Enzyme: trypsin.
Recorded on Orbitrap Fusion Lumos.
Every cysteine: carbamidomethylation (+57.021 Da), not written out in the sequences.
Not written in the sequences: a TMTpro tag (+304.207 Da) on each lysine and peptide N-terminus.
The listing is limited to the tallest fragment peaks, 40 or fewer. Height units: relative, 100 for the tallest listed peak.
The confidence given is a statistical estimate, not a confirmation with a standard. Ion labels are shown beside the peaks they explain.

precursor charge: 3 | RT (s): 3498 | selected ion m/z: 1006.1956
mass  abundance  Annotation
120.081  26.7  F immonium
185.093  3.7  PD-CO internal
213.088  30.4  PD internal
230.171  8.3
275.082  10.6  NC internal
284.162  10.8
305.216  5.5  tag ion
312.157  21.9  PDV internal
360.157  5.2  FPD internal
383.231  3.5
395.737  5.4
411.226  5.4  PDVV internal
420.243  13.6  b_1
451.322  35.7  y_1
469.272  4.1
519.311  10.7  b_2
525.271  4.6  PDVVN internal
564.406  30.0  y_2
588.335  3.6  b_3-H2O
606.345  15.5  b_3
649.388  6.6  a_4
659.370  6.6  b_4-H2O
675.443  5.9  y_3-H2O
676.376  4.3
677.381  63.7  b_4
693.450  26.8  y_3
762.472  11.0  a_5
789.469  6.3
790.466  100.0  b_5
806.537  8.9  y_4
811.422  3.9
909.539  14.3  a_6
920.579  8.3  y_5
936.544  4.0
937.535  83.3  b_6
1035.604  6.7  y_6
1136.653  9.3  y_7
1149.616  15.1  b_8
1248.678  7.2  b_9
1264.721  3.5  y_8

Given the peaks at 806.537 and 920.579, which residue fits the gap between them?
The gap equals 114.042 and corresponds to asparagine (N), which has a residue mass of 114.043.

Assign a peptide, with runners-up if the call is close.
DVSALFPDVVNCMQTDNLELK, 99%

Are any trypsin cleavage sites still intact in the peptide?
No missed sites.

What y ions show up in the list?
y1, y2, y3, y4, y5, y6, y7 and y8.

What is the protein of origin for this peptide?
AP-1 complex subunit beta-1 (Ap1b1, O35643), residues 46 to 66.

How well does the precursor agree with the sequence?
Computed m/z 1006.1920, giving +3.6 ppm error.